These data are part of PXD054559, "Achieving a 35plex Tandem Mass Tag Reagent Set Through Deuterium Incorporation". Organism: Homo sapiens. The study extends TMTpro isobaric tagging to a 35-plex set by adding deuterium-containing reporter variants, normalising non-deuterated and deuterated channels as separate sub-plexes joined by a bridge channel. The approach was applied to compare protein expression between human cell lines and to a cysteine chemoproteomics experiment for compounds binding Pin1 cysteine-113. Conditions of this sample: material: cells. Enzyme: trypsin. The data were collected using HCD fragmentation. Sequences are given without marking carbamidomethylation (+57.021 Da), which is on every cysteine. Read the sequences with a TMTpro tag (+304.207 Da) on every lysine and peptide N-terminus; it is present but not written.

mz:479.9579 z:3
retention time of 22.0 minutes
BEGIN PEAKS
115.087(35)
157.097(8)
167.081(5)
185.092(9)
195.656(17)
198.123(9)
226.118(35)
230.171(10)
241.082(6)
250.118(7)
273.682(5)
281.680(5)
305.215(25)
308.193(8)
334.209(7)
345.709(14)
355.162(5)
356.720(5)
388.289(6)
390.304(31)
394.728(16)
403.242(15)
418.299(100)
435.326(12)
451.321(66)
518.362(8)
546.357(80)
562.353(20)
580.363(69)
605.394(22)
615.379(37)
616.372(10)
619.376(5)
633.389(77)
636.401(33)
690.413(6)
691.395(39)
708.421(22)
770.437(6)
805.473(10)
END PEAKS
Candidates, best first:
- IQSPQEK, probability 99%
Elemental formula: C51[13C]14H110N12[15N]4O19 | Matched intensity: 81% | Bonds covered: 6 of 6 | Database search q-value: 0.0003 | Residues whose order the peaks leave open: none
Peaks accounted for:
157.097: internal-SP-CO
167.081: internal-SP-H2O
185.092: internal-SP
198.123: internal-PQ-CO
226.118: internal-PQ
281.680: y2-H2O 2+
305.215: whole tag
345.709: y3-H2O 2+
355.162: internal-PQE
390.304: a1
394.728: y4-NH3 2+
403.242: y4 2+
418.299: b1
451.321: y1
518.362: a2
546.357: b2
562.353: y2-H2O
580.363: y2
605.394: a3
615.379: b3-H2O
633.389: b3
690.413: y3-H2O
691.395: y3-NH3
708.421: y3
805.473: y4